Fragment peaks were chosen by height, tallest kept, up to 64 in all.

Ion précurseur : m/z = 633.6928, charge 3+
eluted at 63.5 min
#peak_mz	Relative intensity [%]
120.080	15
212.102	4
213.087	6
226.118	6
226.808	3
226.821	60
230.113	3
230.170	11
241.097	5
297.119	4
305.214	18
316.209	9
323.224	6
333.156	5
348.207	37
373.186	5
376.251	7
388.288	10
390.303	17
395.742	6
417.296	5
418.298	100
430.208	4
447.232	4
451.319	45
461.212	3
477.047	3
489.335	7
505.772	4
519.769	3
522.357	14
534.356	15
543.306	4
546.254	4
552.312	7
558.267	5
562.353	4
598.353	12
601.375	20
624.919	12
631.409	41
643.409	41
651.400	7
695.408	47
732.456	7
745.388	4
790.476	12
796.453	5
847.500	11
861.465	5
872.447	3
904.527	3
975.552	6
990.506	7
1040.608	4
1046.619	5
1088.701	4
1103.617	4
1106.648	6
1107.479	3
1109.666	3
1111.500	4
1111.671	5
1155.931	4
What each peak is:
- 120.080: F immonium
- 212.102: int QT-H2O
- 226.118: int PQ
- 230.113: int QT
- 305.214: cleaved tag
- 316.209: y3-CH4SO++
- 333.156: int QFG
- 348.207: y3++
- 373.186: int PQF
- 390.303: a1+
- 418.298: b1+
- 430.208: int PQFG
- 451.319: y1+
- 461.212: int QFGQ
- 534.356: y2-CH4SO+
- 558.267: int PQFGQ
- 598.353: y2+
- 631.409: y3-CH4SO+
- 643.409: b3+
- 695.408: y3+
- 732.456: y4-CH4SO+
- 790.476: b4+
- 796.453: y4+
- 847.500: b5+
- 975.552: b6+
- 1103.617: b7+
Top candidate: [TMTpro]-IPQFGQQTPM[Oxidation]K[TMTpro] [near certain, 99%]
Modifications: a TMTpro tag on the N-terminus, oxidation on M10 and a TMTpro tag on K11
Elemental formula: C73[13C]14H141N17[15N]4O23S
Calculated mass: 1898.0581 Da
Mass error: -0.8 ppm
Matched intensity: 64%
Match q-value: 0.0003
Order not shown by the fragments: P2-Q3

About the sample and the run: The proteins underwent trypsin digestion. Run on Orbitrap Fusion Lumos.